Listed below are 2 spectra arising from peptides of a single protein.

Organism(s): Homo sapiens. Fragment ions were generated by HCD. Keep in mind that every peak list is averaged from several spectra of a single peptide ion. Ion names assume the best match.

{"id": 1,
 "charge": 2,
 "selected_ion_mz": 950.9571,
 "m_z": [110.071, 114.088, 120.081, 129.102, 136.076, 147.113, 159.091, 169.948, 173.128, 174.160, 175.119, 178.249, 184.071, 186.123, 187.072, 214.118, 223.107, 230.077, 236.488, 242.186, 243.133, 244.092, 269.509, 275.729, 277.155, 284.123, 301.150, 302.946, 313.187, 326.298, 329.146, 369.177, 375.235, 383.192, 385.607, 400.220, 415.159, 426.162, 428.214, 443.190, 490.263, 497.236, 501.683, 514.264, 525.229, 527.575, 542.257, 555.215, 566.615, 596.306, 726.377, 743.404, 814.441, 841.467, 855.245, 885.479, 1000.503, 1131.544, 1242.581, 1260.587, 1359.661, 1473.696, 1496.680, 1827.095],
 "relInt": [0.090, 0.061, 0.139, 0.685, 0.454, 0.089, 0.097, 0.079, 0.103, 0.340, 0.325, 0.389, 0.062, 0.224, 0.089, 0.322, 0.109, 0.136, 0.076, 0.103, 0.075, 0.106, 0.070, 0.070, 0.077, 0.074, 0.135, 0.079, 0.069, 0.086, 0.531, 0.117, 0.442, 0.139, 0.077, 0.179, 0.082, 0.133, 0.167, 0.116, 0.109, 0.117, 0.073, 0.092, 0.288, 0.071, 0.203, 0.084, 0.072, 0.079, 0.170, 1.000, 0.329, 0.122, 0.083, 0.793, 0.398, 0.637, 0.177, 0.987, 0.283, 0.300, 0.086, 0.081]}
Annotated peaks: 175.119 -> y1+ +R, 375.235 -> y3+ +LS, 490.263 -> y4+ +D, 743.404 -> y7+ +PGV, 814.441 -> y8+ +A, 885.479 -> y9+ +A, 1000.503 -> y10+ +D, 1131.544 -> y11+ +M, 1260.587 -> y12+ +E, 1359.661 -> y13+ +V, 1473.696 -> y14+ +N, 214.118 -> b3+ +VGG, 329.146 -> b4+ +D, 428.214 -> b5+ +V, 542.257 -> b6+ +N, 726.377 -> y7-NH3+, 1242.581 -> y12-H2O+, 525.229 -> b6-NH3+, 129.102 -> a2+, 186.123 -> a3+, 301.150 -> a4+, 400.220 -> a5+, 514.264 -> a6+, 187.072 -> internal DA, 230.077 -> internal GGD, 313.187 -> internal VNV, 369.177 -> internal PGVD
Assignment: VGGDVNVEMDAAPGVDLSR (near certain)

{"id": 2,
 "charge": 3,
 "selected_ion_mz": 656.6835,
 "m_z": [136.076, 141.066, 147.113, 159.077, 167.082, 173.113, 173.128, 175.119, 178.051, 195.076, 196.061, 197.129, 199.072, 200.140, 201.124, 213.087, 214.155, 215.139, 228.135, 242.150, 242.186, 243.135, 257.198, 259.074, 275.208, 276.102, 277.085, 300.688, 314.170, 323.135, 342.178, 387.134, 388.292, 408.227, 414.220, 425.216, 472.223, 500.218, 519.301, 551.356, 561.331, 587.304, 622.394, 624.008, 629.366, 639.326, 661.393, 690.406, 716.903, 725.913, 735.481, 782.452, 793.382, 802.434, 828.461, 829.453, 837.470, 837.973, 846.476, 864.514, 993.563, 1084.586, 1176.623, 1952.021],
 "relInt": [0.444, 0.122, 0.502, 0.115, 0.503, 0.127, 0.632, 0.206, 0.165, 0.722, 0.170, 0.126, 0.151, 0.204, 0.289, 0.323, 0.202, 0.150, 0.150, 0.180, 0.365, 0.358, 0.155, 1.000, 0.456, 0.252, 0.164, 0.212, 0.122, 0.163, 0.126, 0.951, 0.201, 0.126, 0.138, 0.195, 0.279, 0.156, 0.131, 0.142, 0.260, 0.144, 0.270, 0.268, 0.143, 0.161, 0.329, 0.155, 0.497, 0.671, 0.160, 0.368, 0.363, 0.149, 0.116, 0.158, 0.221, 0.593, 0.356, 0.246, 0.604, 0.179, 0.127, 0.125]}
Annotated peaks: 147.113 -> y1+ +K, 275.208 -> y2+ +K, 388.292 -> y3+ +L, 551.356 -> y4+ +Y, 622.394 -> y5+ +A, 735.481 -> y6+ +L, 864.514 -> y7+ +E, 993.563 -> y8+ +E, 561.331 -> y9++ +K, 661.393 -> y11++ +SL, 725.913 -> y12++ +E, 782.452 -> y13++ +I, 846.476 -> y14++ +Q, 277.085 -> b2+ +EM(ox), 257.198 -> y2-H2O+, 716.903 -> y12-H2O++, 837.470 -> y14-H2O++, 837.973 -> y14-NH3++, 213.087 -> b2-CH4SO+, 259.074 -> b2-H2O+, 387.134 -> b3-H2O+, 500.218 -> b4-H2O+, 173.128 -> internal SL-CO, 201.124 -> internal SL, 214.155 -> internal QI-CO, 215.139 -> internal IE-CO, 242.150 -> internal QI, 242.186 -> internal LK, 243.135 -> internal IE, 276.102 -> internal M(ox)Q, 314.170 -> internal ELA, 136.076 -> Imm-Y
Assignment: EM(ox)QIESLKEELAYLKK (near certain)

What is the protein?
Keratin, type I cytoskeletal 14 (KRT14, P02533).

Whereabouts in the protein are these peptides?
EMQIESLKEELAYLKK (236-251), VGGDVNVEMDAAPGVDLSR (264-282).

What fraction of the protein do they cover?
35 out of 472 residues (7%).